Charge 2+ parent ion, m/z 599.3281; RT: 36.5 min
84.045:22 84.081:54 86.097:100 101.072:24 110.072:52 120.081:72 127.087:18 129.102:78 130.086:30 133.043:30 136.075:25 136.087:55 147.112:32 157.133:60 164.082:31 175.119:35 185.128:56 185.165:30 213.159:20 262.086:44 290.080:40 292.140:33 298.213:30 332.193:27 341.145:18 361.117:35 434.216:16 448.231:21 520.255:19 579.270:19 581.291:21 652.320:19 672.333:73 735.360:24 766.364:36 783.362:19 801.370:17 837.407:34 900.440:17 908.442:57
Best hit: AIIVEPDQQGK
Estimated probability: 99%
Modified residues: none
Formula: C52H88N14O18
Monoisotopic mass: 1196.6401 Da
Matched intensity: 46%
Bonds covered: 6 of 10
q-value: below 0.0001
Order not fixed by the main ion series: A1-I2, P6-Q8, Q9-G10
Fragment assignments: 84.045 imm E-H2O, 84.081 imm K-NH3, 86.097 imm L/I, 101.072 imm Q, 129.102 y1-H2O, 130.086 y1-NH3, 147.112 y1, 157.133 a2, 185.128 b2, 298.213 b3, 332.193 y3, 341.145 int PDQ, 672.333 y6, 783.362 y7-H2O, 801.370 y7, 900.440 y8
Likely also present: C[Carbamidomethyl]EAANAFVC[Carbamidomethyl]R, charge 2, m/z 599.26; its peaks: 175.119 y1, 290.080 b2, 361.117 b3, 434.216 y3, 652.320 y5, 766.364 y6, 837.407 y7, 908.442 y8

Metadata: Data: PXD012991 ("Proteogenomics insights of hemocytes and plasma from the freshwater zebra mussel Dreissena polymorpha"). Source organism: Dreissena polymorpha. The proteins had been digested by trypsin. Acquired on Q Exactive.